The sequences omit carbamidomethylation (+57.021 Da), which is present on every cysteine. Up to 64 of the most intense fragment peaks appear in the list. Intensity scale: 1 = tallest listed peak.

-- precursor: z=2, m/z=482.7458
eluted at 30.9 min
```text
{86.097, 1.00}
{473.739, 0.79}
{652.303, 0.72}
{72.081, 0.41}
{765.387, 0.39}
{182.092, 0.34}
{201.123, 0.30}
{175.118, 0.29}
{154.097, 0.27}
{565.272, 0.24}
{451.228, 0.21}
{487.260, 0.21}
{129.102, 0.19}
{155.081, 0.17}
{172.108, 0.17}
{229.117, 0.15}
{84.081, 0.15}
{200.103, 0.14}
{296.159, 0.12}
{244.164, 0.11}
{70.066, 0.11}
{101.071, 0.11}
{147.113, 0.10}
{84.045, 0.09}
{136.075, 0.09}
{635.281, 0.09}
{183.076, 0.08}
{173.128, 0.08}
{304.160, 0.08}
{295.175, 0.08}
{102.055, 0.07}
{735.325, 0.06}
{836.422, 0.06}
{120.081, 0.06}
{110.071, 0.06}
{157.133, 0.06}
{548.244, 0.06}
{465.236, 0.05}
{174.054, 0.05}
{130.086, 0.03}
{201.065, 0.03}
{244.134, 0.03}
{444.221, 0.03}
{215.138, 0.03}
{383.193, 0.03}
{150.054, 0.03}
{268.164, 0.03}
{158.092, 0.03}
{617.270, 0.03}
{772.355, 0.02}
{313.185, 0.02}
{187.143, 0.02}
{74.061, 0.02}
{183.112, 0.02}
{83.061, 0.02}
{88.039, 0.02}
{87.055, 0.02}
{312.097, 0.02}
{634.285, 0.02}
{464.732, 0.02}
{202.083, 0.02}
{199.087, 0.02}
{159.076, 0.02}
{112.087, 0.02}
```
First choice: QALSNFER
Posterior probability: 99%
Mass error: -0.4 ppm
Explained intensity: 68%
Bond coverage: 7 of 7
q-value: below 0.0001
From protein: Glycine N-methyltransferase (A0A7M6UCS4)
Organism: Nasonia vitripennis
Observed mass: 963.477 Da
Order taken from the database: none
Annotated peaks:
m/z 86.097: imm. L/I
m/z 473.739: parent-18(2+)
m/z 652.303: y5
m/z 765.387: y6
m/z 182.092: b2-18
m/z 201.123: int(LS)
m/z 175.118: y1
m/z 565.272: y4
m/z 451.228: y3
m/z 172.108: a2
m/z 200.103: b2
m/z 296.159: b3-17
m/z 101.071: a1
m/z 84.045: imm. E-18
m/z 635.281: y5-17
m/z 183.076: b2-17
m/z 173.128: int(LS-28)
m/z 304.160: y2
m/z 295.175: b3-18
m/z 102.055: imm. E
m/z 836.422: y7
m/z 120.081: imm. F
m/z 548.244: y4-17
m/z 383.193: y6(2+)
m/z 158.092: y1-17
m/z 772.355: b7-18
m/z 313.185: b3
m/z 183.112: int(LS-18)
m/z 87.055: imm. N
m/z 202.083: int(SN)
m/z 112.087: imm. R-17

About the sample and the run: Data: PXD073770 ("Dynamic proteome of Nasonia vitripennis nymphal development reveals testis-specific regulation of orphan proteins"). Source organism: Nasonia vitripennis. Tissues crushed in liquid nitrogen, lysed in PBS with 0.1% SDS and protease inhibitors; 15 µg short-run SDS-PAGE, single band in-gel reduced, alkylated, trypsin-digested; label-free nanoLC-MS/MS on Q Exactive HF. The digestion used trypsin. Acquired on Q Exactive HF.